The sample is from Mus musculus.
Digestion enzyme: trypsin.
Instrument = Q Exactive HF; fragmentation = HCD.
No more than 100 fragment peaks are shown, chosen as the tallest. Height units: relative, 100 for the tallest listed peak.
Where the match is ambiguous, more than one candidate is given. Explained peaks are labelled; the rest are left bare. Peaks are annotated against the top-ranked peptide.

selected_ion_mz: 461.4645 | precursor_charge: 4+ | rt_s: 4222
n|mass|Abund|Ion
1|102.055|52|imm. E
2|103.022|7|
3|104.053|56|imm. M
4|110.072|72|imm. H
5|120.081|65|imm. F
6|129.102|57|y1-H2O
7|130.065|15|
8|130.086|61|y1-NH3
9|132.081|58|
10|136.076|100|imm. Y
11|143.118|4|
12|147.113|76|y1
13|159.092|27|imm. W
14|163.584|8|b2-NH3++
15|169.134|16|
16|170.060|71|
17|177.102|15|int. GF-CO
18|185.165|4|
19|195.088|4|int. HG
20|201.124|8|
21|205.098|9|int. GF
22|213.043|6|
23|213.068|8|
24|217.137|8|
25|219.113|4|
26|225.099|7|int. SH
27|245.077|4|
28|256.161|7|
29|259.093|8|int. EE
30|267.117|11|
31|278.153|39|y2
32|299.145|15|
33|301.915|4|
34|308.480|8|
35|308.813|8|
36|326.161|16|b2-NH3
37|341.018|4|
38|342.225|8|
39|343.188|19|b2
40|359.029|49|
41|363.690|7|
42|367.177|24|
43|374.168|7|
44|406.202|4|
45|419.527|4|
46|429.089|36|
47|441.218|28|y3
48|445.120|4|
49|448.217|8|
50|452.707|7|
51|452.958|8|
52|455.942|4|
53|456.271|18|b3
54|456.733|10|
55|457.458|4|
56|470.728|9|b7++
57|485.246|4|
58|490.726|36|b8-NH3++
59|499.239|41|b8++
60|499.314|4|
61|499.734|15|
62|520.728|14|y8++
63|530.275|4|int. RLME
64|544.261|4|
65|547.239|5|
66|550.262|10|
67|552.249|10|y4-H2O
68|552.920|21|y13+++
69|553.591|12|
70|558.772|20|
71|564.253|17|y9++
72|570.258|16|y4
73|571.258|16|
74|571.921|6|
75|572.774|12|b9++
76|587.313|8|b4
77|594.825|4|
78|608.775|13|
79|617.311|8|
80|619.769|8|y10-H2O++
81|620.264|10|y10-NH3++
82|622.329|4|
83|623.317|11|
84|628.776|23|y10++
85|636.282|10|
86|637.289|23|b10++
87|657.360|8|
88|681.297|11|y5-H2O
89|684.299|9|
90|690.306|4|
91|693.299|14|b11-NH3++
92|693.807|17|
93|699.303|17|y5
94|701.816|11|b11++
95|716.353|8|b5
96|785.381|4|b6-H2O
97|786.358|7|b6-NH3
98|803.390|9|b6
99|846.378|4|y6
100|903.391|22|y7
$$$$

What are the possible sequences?
WRLMESHGFEEYMK - 99%

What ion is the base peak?
m/z 136.076 represents imm. Y, namely the immonium ion of tyrosine.